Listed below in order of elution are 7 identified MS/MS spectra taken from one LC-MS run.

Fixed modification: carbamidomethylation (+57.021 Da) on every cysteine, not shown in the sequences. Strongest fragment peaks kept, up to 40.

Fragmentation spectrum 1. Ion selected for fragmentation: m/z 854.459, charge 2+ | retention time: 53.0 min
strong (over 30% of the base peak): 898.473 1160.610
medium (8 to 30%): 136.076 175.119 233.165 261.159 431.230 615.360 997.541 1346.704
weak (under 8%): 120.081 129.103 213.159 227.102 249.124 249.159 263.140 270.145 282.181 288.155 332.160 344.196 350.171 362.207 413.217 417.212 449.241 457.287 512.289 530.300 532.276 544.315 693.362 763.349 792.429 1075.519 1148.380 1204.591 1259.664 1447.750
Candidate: LFTSVYVPADASPGKR (99%)
Mods: none
Theoretical neutral mass: 1706.8992 Da
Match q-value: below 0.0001
Taxon: Myxococcus xanthus
Assigned peaks:
y1+	175.12
y4+	457.29
y5+	544.32
y6+	615.36
y9+	898.47
y10+	997.54
y11+	1160.61
y12+	1259.66
y13+	1346.70
y14+	1447.75
b2+	261.16
b3+	362.21
b4+	449.24
b3-H2O+	344.20
b4-H2O+	431.23
b5-H2O+	530.30
b6-H2O+	693.36
b7-H2O+	792.43
a2+	233.17
int(FT)	249.12
int(VY)	263.14
int(TSV-H2O)	270.15
int(TSV)	288.16
int(SVY-H2O)	332.16
int(SVY)	350.17
immonium F	120.08
immonium Y	136.08

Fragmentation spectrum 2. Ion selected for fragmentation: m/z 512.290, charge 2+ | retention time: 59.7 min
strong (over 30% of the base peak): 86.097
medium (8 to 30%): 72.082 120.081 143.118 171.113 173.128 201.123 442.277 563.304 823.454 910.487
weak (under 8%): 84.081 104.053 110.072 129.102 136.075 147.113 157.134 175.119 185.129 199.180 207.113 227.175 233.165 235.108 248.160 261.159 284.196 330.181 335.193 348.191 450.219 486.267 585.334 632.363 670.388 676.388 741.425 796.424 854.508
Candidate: ISFLIDSTK (99%)
Mods: none
Theoretical neutral mass: 1022.5648 Da
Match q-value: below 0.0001
Taxon: Myxococcus xanthus
Assigned peaks:
y1+	147.11
y2+	248.16
y3+	335.19
y4+	450.22
y5+	563.30
y6+	676.39
y7+	823.45
y8+	910.49
b2+	201.12
b3+	348.19
y1-H2O+	129.10
b3-H2O+	330.18
a2+	173.13
int(LI-CO)	199.18
int(SF-CO)	207.11
int(LI)	227.18
int(FL-CO)	233.17
int(SF)	235.11
int(FL)	261.16
immonium K-NH3	84.08
immonium L/I	86.10
immonium F	120.08
Probable second peptide in the scan: AVLALDPGLR (2+), giving b2+ 171.11, y1+ 175.12, b3+ 284.20, y4+ 442.28, y6+ 670.39, y7+ 741.43, y8+ 854.51

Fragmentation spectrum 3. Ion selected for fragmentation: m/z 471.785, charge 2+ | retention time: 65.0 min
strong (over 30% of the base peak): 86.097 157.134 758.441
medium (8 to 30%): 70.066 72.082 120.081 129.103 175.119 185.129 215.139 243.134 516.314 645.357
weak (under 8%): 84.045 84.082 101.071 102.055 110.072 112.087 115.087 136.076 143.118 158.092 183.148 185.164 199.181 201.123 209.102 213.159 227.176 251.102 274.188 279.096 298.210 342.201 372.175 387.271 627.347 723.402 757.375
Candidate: ALLEELVR (99%)
Mods: none
Theoretical neutral mass: 941.5546 Da
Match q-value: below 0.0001
Assigned peaks:
y1+	175.12
y2+	274.19
y3+	387.27
y4+	516.31
y5+	645.36
y6+	758.44
b2+	185.13
b3+	298.21
y1-NH3+	158.09
y5-H2O+	627.35
a2+	157.13
int(LV-CO)	185.16
int(LL-CO)	199.18
int(LV)	213.16
int(LE-CO)	215.14
int(LL)	227.18
int(LE)	243.13
int(ELV)	342.20
int(LEE)	372.18
immonium V	72.08
immonium E-H2O	84.05
immonium L/I	86.10
immonium E	102.06
immonium R-NH3	112.09

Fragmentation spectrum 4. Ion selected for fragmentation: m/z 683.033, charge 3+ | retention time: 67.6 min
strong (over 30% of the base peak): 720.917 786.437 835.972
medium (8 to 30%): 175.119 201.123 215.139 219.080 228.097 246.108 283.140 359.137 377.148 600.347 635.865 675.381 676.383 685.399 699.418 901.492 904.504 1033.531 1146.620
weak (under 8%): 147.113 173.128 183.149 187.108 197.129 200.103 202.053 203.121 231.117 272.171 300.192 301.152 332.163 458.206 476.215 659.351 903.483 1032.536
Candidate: SGTMVMAVASVASRPQVSIR (90%)
Mods: none
Theoretical neutral mass: 2046.0714 Da
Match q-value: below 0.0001
Taxon: Myxococcus xanthus
Assigned peaks:
y1+	175.12
y6+	699.42
y11++	600.35
y12++	635.87
y13++	685.40
y14++	720.92
y15++	786.44
y16++	835.97
y17++	901.49
b3+	246.11
b4+	377.15
b5+	476.22
b3-H2O+	228.10
b4-H2O+	359.14
b5-H2O+	458.21
int(SI-CO)	173.13
int(SV)	187.11
int(SI)	201.12
int(MV-CO)	203.12
int(MV)	231.12
int(VSI)	300.19
Probable second peptide in the scan: AM[+15.9949]LEDIATLTGGR (2+), giving b2+ 219.08, b3+ 332.16, y7+ 675.38, y9+ 903.48, y10+ 1032.54

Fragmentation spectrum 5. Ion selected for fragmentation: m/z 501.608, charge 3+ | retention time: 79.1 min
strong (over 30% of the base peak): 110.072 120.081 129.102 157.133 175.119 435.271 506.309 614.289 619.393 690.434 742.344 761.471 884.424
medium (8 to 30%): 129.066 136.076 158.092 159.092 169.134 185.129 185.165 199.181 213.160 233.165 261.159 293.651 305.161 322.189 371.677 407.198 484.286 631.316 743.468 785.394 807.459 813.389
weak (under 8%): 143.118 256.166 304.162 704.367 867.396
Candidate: NRDDLQAAIALFR (99%)
Mods: none
Theoretical neutral mass: 1501.8001 Da
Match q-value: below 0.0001
Taxon: Myxococcus xanthus
Assigned peaks:
y1+	175.12
y2+	322.19
y3+	435.27
y4+	506.31
y5+	619.39
y6+	690.43
y7+	761.47
b5+	614.29
b6+	742.34
b6++	371.68
b7+	813.39
b7++	407.20
b8+	884.42
y1-NH3+	158.09
y2-NH3+	305.16
b8-NH3+	867.40
a7+	785.39
int(AI-CO)	157.13
int(AI)	185.13
int(LF-CO)	233.17
int(AAI)	256.17
int(LF)	261.16
immonium F	120.08

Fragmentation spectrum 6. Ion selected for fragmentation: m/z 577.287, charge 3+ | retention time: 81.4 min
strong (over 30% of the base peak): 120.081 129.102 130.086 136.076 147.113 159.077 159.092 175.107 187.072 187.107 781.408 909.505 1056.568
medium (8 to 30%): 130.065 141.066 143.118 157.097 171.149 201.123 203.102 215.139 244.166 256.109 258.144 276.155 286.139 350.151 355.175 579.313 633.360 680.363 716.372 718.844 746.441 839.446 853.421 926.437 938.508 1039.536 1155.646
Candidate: GEVMFAASGVTTGDFLK (90%)
Mods: none
Theoretical neutral mass: 1728.8393 Da
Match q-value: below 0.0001
Taxon: Myxococcus xanthus
Assigned peaks:
y1+	147.11
y5+	579.31
y6+	680.36
y7+	781.41
b2+	187.07
b3+	286.14
y1-H2O+	129.10
y1-NH3+	130.09
a2+	159.08
a3+	258.14
int(MFA)	350.15
immonium F	120.08
Probable second peptide in the scan: TTWSVVFYLEQTKK (3+), giving b2+ 203.10, y5+ 633.36, y6+ 746.44, y7+ 909.51, y8+ 1056.57, y9+ 1155.65

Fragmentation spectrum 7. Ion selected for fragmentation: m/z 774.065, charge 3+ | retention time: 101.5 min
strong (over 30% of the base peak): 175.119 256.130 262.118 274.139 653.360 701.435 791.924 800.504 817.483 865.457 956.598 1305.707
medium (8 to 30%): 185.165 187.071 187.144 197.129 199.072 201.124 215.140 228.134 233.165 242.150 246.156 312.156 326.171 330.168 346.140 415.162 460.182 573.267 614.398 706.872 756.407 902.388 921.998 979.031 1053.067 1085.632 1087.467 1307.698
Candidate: ESFNLFAVSGILFNHESPRR (90%)
Mods: none
Theoretical neutral mass: 2319.1760 Da
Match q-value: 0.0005
Taxon: Myxococcus xanthus
Assigned peaks:
y1+	175.12
y12++	706.87
y13++	756.41
y14++	791.92
y15++	865.46
y16++	922.00
y17++	979.03
y11-H2O+	1307.70
b2-H2O+	199.07
b3-H2O+	346.14
b4-H2O+	460.18
b5-H2O+	573.27

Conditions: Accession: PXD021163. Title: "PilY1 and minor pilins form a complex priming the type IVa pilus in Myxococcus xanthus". Sample origin: Myxococcus xanthus DK 1622. Recorded for this sample: strain: DK1622 derivative. Digestion protease: trypsin. Measured on Q Exactive.